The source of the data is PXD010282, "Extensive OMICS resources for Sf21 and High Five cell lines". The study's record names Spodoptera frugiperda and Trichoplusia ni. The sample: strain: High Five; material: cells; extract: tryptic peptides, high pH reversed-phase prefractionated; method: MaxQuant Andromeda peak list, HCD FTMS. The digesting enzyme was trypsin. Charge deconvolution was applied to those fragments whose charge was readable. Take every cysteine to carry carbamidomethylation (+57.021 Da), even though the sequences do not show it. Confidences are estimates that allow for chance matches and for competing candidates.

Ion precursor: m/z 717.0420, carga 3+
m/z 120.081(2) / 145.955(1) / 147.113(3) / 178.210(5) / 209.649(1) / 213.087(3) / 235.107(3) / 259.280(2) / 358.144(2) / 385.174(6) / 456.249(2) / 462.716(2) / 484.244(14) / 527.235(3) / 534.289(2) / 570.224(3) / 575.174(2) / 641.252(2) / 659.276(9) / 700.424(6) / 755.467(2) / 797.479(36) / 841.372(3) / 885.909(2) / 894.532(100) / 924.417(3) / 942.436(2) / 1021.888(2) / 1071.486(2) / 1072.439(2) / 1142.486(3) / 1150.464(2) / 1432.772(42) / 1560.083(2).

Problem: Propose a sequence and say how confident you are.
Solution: SPEAVPMETEALPPPLETIK
Certainty: 99%

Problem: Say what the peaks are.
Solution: 894.532 is y8, 797.479 is y7, 484.244 is b5, 659.276 is internal PMETEA, 700.424 is y6, 385.174 is b4, 841.372 is b8, 147.113 is y1, 924.417 is b9-H2O, 1142.486 is b11, 942.436 is b9, 358.144 is internal PME, 1071.486 is b10, 456.249 is a5

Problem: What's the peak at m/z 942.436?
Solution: The identity of the m/z 942.436 peak is b9: the first 9 residues (SPEAVPMET), charge 1+.